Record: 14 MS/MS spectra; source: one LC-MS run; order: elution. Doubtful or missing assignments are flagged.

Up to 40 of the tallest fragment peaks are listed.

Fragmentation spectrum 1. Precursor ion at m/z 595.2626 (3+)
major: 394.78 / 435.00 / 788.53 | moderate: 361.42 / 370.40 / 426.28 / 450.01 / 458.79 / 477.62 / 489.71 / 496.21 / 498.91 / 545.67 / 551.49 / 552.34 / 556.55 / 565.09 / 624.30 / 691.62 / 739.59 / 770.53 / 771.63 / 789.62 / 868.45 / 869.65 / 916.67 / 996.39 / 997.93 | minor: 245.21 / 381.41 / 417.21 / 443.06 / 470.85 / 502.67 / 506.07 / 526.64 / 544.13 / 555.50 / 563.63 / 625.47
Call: HGGEDQDEQPTGDGLTK (secure)
Calculated monoisotopic mass: 1782.7656 Da; Order taken from the database: H1-E4, T11-G14, L15-K17
Labelled peaks:
y3 361.42
b7^2+ 370.40
b4 381.41
y8^2+ 394.78
b8^2+ 435.00
y9^2+ 458.79
b5 496.21
b9^2+ 498.91
b6 624.30
b6 M+1 625.47
y7 691.62
y8 788.53
y8 M+1 789.62
b8 868.45
b8 M+1 869.65
y9 916.67
b9 996.39

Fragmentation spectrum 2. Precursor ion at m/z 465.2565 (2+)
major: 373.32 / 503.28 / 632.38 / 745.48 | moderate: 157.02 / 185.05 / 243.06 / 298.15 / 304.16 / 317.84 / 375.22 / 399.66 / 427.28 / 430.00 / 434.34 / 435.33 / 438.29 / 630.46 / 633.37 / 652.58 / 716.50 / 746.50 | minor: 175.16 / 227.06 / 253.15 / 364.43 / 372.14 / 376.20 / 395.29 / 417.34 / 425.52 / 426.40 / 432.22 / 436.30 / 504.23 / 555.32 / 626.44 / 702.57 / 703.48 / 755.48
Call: ALIEQAER (uncertain) or ALLEQAER (uncertain)
These differ only by I and L, which have the same mass.
Labelled peaks, taking the likeliest candidate:
y1 175.16
b2 185.05
b3 298.15
y2 304.16
y6^2+ 373.32
y3 375.22
b4 427.28
y7^2+ 430.00
y4 503.28
y4 M+1 504.23
b5 555.32
b6 626.44
y5 632.38
y5 M+1 633.37
y6 745.48
y6 M+1 746.50
b7 755.48

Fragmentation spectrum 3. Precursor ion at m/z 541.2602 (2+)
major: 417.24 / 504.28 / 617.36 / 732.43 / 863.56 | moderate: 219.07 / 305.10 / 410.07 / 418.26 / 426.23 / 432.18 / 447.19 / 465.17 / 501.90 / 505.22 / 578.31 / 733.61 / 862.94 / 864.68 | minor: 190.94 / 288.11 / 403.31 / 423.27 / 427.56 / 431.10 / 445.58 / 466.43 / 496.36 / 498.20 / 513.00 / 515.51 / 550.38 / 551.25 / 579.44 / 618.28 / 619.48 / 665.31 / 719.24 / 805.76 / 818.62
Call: FAMDLSGQGR (secure)
Calculated monoisotopic mass: 1080.5022 Da; Order taken from the database: F1-A2, G7-R10
Labelled peaks:
b2 219.07
y4 417.24
y8-H2O^2+ 423.27
y8^2+ 432.18
b4-H2O 447.19
b4 465.17
y5 504.28
y5 M+1 505.22
b5 578.31
b5 M+1 579.44
y6 617.36
y6 M+1 618.28
b6 665.31
y7 732.43
y7 M+1 733.61
y8 863.56
y8 M+1 864.68

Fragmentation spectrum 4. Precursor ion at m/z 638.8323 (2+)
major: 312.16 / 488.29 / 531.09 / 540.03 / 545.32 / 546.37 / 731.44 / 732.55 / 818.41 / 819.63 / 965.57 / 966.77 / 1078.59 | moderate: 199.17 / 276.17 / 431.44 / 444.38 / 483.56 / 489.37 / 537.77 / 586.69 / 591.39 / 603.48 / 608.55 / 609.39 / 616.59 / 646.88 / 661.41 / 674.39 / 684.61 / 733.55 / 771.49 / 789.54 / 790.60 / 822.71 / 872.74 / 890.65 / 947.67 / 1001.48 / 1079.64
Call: VVIFSDAGPDTR (secure)
Calculated monoisotopic mass: 1275.6459 Da; Order taken from the database: P9-D10, T11-R12
Labelled peaks:
b2 199.17
y2 276.17
b3 312.16
a4 431.44
y9^2+ 483.56
y4 488.29
y4 M+1 489.37
y10^2+ 540.03
y5 545.32
b6 661.41
y7 731.44
b7 732.55
b7 M+1 733.55
b8-H2O 771.49
b8 789.54
y8 818.41
y9 965.57
b10 1001.48
y10 1078.59
y10 M+1 1079.64

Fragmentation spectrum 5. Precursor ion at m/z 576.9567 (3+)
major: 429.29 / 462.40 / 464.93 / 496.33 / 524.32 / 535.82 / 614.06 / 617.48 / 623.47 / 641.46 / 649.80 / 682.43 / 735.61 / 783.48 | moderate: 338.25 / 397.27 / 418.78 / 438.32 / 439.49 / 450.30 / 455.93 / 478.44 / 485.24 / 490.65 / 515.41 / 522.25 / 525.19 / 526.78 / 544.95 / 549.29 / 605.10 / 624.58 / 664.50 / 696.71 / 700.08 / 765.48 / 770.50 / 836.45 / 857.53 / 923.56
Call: QLATAGVFSATDAGTYR (probable)
Calculated monoisotopic mass: 1727.8479 Da; Order taken from the database: Q1-A5, G6-V7, F8-S9, D12-A13, Y16-R17
Labelled peaks:
y2 338.25
b4-NH3 397.27
b9-H2O^2+ 429.29
b9^2+ 438.32
y3 439.49
b10-H2O^2+ 464.93
b5 485.24
y4 496.33
b11-H2O^2+ 515.41
b11^2+ 524.32
y10^2+ 544.95
y5-H2O 549.29
b13^2+ 617.48
b7 641.46
y6 682.43
b15^2+ 696.71
y14-H2O^2+ 700.08
y7-H2O 765.48
b8-H2O 770.50
y7 783.48
b9-H2O 857.53

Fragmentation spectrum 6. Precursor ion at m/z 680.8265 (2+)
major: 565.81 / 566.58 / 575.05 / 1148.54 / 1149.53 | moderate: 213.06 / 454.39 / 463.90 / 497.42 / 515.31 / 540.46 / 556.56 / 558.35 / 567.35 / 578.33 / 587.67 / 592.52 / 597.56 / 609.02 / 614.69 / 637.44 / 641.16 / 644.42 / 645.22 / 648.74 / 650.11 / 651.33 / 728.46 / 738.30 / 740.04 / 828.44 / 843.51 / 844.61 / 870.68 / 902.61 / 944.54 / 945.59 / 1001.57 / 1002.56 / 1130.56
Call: IVFGTDSTDMFK (secure)
Calculated monoisotopic mass: 1359.6381 Da; Order taken from the database: I1-V2, S7-T8, D9-K12
Labelled peaks:
y4 540.46
y10-H2O^2+ 565.81
y10^2+ 575.05
y6 728.46
y7 843.51
y7 M+1 844.61
y8 944.54
y8 M+1 945.59
y9 1001.57
y9 M+1 1002.56
y10-H2O 1130.56
y10 1148.54
y10 M+1 1149.53

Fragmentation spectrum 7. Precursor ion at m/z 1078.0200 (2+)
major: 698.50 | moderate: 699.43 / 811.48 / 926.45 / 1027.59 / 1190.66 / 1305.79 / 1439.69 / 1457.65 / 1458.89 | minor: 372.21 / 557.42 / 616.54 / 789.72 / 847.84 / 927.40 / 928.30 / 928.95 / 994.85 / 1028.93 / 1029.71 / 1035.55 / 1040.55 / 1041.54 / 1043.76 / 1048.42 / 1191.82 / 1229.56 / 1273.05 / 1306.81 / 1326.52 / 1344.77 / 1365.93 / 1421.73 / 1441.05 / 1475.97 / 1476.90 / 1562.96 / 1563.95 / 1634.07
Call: SESFAASGLDYTDIPNAQIR (probable)
Calculated monoisotopic mass: 2154.0229 Da; Order taken from the database: S1-A5, G8-L9, P15-R20
Labelled peaks:
y6 698.50
y6 M+1 699.43
y7 811.48
y8 926.45
y8 M+1 927.40
y9 1027.59
y10 1190.66
y10 M+1 1191.82
b12 1229.56
y11 1305.79
y11 M+1 1306.81
b13-H2O 1326.52
b13 1344.77
b14-H2O 1439.69
b14 1457.65
y13 1475.97
y14 1562.96
y15 1634.07

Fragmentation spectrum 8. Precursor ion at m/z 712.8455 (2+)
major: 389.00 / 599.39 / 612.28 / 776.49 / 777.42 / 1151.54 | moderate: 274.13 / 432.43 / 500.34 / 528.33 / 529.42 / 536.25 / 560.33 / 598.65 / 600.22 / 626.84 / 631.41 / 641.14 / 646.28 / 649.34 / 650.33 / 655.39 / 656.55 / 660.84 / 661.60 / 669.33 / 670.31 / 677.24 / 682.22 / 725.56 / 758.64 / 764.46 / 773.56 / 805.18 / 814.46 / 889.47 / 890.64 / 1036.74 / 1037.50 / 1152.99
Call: SWDFLDTQSGLR (secure)
Calculated monoisotopic mass: 1423.6732 Da; Order taken from the database: S9-R12
Labelled peaks:
b2 274.13
b3 or y7^2+ 389.00
y4 432.43
b4 536.25
y5 560.33
b5-H2O 631.41
b5 649.34
y11^2+ 669.33
b6 764.46
y7 776.49
y7 M+1 777.42
y8 889.47
y8 M+1 890.64
y9 1036.74
y10 1151.54

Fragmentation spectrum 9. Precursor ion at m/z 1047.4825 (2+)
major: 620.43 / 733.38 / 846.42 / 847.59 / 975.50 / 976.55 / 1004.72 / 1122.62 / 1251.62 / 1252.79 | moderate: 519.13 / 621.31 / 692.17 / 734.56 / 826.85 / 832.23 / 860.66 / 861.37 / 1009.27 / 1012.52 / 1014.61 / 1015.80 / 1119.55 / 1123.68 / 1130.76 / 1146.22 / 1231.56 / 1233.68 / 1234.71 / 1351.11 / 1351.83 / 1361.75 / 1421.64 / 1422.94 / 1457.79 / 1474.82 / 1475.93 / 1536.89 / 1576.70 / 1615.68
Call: SLNENDAVEFEIITGDDGR (secure)
Calculated monoisotopic mass: 2092.9549 Da; Order taken from the database: S1-N5, A7-V8, G15-R19
Labelled peaks:
y5 519.13
y6 620.43
y6 M+1 621.31
y7 733.38
y7 M+1 734.56
y8 846.42
y8 M+1 847.59
y9 975.50
y9 M+1 976.55
b10 1119.55
y10 1122.62
y10 M+1 1123.68
b11-NH3 1231.56
y11-H2O 1233.68
y11-H2O M+1 1234.71
y11 1251.62
y11 M+1 1252.79
b12 1361.75
y13 1421.64
b13-NH3 1457.79
b13 1474.82
b13 M+1 1475.93
y14 1536.89
b15-NH3 1615.68

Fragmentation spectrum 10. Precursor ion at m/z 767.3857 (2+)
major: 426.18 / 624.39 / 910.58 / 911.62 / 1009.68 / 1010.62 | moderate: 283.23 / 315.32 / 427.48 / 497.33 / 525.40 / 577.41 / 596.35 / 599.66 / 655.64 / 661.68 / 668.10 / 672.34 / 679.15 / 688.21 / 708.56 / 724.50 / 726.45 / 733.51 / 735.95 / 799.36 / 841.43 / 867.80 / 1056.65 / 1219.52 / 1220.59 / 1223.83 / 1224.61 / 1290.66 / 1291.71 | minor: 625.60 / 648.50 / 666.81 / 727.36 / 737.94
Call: FYDVVFDAVYAPK (secure)
Calculated monoisotopic mass: 1532.7551 Da; Order taken from the database: F1-Y2, F6-D7, P12-K13
Labelled peaks:
a2 283.23
y3 315.32
b3 426.18
a4 497.33
b4 525.40
y5 577.41
a5 596.35
b5 624.39
y6 648.50
y8 910.58
y8 M+1 911.62
y9 1009.68
y9 M+1 1010.62
b9 1056.65
b10 1219.52
b10 M+1 1220.59
y11 1223.83
b11 1290.66

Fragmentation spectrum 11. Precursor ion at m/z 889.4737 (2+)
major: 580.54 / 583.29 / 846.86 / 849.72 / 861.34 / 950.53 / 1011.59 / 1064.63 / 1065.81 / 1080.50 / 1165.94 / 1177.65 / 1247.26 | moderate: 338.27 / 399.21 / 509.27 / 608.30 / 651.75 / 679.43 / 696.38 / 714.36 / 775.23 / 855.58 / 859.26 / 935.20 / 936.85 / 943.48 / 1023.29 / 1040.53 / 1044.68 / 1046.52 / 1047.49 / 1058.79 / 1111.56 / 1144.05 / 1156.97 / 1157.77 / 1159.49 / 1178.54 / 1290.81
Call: ETADALINTGLAQLGYK (probable)
Calculated monoisotopic mass: 1776.9258 Da; Order taken from the database: E1-A5, G10-L11, Q13-K17
Labelled peaks:
b4-H2O 399.21
b6-H2O 583.29
y5 608.30
y6 679.43
b7-H2O 696.38
b7 714.36
y8 849.72
y9 950.53
y10-H2O 1046.52
y10 1064.63
y10 M+1 1065.81
y11 1177.65
y11 M+1 1178.54
y12 1290.81

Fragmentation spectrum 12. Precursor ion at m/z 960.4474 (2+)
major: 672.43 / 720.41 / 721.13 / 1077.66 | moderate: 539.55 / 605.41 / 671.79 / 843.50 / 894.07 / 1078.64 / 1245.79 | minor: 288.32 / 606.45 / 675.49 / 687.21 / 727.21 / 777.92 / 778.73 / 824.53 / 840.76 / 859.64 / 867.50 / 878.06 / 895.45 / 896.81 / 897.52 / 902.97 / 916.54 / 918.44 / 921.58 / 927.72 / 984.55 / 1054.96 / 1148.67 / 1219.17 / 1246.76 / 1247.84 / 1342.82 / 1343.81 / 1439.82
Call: DYSDPPPAPLFDMGELR (secure)
Calculated monoisotopic mass: 1918.8771 Da; Order taken from the database: Y2-S3, P9-L10, M13-E15, L16-R17
Labelled peaks:
y2 288.32
y9^2+ 539.55
y5 605.41
y12^2+ 671.79
b6 675.49
y6 720.41
y14^2+ 777.92
b8 843.50
y7 867.50
y16-H2O^2+ 894.07
y16^2+ 902.97
y9 1077.66
y9 M+1 1078.64
y10 1148.67
y11 1245.79
y11 M+1 1246.76
y12 1342.82
y12 M+1 1343.81
y13 1439.82

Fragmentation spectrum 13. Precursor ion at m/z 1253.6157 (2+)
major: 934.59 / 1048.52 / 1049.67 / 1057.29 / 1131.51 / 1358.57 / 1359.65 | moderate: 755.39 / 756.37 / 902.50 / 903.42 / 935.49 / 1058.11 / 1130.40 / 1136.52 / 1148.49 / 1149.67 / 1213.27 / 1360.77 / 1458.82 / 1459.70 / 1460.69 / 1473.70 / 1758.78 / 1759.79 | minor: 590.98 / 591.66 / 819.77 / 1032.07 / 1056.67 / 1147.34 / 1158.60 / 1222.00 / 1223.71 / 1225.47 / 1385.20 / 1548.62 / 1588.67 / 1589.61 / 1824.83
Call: FVFPGSLGLDDPNVNPFVTDEAR (probable)
Calculated monoisotopic mass: 2505.2176 Da; Order taken from the database: F1-F3, P4-L7, G8-L9, P12-N13, P16-V18, T19-R23
Labelled peaks:
y5 590.98
y8 934.59
y8 M+1 935.49
y9 1048.52
y9 M+1 1049.67
y20^2+ 1057.29
y10 1147.34
b11 1148.49
b11 M+1 1149.67
y12 1358.57
b13 1359.65
b13 M+1 1360.77
b14 1458.82
b14 M+1 1459.70
y13 1473.70
y14 1588.67
y14 M+1 1589.61
y16 1758.78

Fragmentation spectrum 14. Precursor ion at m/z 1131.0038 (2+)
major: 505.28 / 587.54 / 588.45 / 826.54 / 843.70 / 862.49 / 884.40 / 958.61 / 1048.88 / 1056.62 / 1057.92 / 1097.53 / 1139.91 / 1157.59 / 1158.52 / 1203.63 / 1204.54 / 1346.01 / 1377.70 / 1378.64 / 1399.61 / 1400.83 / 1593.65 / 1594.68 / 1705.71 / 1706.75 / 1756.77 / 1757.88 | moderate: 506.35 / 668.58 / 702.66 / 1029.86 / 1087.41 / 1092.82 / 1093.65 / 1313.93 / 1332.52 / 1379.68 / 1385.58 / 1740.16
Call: M(ox)TFYTSDPVVGYTDYPFLE (probable)
Calculated monoisotopic mass: 2259.9922 Da; Order taken from the database: M1-D7, P8-V9, G11-Y12, T13-D14, P16-E19
Labelled peaks:
y4 505.28
y4 M+1 506.35
b7 862.49
y7 884.40
b10 1157.59
y10 1203.63
b12 1377.70
y12 1399.61
b14 1593.65
b14 M+1 1594.68
b15 1756.77

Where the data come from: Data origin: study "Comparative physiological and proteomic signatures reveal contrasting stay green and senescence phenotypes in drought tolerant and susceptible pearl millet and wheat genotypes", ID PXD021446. Species listed for the study: Triticum aestivum and [Pennisetum] glaucum subsp. monodii. Conditions of this sample: extract: total protein, SDS-PAGE pre-fractionated, in-gel tryptic digest. The peptides come from proteins digested with trypsin. Fragmentation was carried out by CID, with LTQ Orbitrap Elite as the instrument. Fragment tolerance: 0.5 m/z.